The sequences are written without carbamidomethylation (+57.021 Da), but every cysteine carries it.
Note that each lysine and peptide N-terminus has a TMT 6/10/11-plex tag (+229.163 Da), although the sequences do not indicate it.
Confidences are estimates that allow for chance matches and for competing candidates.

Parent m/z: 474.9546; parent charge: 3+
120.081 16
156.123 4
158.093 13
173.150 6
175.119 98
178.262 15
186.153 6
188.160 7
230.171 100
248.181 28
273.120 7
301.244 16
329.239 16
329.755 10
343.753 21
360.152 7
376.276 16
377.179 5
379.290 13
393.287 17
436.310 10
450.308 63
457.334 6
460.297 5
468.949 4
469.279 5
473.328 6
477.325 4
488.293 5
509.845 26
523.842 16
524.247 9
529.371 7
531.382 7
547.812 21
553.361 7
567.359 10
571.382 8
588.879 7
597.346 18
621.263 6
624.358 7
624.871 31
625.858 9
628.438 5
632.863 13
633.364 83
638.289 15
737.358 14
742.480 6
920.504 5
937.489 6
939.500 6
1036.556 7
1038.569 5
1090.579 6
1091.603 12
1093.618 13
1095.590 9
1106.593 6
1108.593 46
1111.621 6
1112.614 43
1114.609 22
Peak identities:
m/z 175.12: y1+ +R
m/z 377.18: y3+ +SD
m/z 524.25: y4+ +F
m/z 638.29: y5+ +N
m/z 737.36: y6+ +V
m/z 547.81: y7++ +K
m/z 329.24: b1+ +V
m/z 343.75: b2++ +K
m/z 393.29: b3++ +V
m/z 450.31: b4++ +N
m/z 523.84: b5++ +F
m/z 567.36: b6++ +S
m/z 624.87: b7++ +D
m/z 158.09: y1-NH3+
m/z 273.12: y2-NH3+
m/z 360.15: y3-NH3+
m/z 621.26: y5-NH3+
m/z 301.24: a1+
m/z 468.95: p-H2O+++
m/z 469.28: p-NH3+++
m/z 120.08: imm. F
m/z 230.17: cleaved tag
Match: VKVNFSDR
Assignment confidence: very high
Also possible: none
Modified residues: only the fixed ones; Calculated mass: 1421.8396 Da; Intensity explained: 49%; Cleavages seen: 7 of 7; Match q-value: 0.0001; Measured neutral mass: 1421.842 Da; Residues whose order the peaks leave open: none

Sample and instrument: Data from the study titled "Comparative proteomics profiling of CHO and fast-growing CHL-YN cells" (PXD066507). Organism of origin: Cricetulus griseus. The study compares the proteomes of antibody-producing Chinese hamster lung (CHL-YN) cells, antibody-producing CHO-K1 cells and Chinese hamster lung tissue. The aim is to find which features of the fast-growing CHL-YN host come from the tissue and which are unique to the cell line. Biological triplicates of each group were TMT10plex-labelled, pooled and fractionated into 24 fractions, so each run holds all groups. Recorded for this sample: tmt channels: CHO-K1-IgG cells, CHL-YN-IgG cells, lung tissue (triplicates); fraction: 24. The peptides result from digestion with trypsin. Measured on Orbitrap Fusion Lumos (HCD).